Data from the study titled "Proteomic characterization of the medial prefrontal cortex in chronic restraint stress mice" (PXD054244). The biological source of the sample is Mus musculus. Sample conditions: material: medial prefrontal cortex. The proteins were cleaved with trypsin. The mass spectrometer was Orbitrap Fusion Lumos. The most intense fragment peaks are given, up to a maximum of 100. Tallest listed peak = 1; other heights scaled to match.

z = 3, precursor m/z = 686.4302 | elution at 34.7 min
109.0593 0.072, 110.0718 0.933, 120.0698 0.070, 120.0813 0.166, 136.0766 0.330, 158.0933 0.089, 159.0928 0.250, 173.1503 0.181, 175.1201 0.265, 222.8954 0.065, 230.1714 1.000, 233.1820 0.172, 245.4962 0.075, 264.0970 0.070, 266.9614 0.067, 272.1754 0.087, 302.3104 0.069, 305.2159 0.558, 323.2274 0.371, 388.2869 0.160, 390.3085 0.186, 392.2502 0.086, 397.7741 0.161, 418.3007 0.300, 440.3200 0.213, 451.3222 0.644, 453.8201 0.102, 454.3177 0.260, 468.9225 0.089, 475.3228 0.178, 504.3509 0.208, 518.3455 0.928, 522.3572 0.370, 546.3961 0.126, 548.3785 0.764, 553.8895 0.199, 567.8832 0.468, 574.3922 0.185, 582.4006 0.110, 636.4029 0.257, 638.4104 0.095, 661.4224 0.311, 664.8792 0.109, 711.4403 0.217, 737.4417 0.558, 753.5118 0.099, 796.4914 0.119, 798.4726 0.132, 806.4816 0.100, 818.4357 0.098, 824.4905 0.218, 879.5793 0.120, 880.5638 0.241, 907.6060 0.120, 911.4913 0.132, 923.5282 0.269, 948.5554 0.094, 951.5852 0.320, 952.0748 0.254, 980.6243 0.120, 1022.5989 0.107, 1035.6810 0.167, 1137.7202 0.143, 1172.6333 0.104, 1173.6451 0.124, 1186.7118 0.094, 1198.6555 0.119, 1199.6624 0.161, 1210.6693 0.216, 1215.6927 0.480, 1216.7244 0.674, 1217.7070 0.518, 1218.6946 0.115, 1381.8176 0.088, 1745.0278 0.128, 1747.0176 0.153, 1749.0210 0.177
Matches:
#1 [TMTpro]-K[TMTpro]GIQVWTNAK[TMTpro] [near certain, 99%]
Chemical formula: C76[13C]21H160N18[15N]6O23
Theoretical neutral mass: 2056.2615 Da
Intensity explained: 30%
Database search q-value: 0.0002
Peak labels:
imm. W	159.09
intact tag	305.22
b2++	397.77
y1	451.32
b3++	454.32
y2-H2O	504.35
b4++	518.35
y2	522.36
b5++	567.88
y3	636.40
b7++	711.44
y4	737.44
y5	923.53
y6	1022.60
b4	1035.68
Likely interfering peptide: [TMTpro]-LGVSYPK[TMTpro]/2 at m/z 686.43, with b2 475.32, y2 548.38, b3 574.39, b4 661.42, y4 798.47, b5 824.49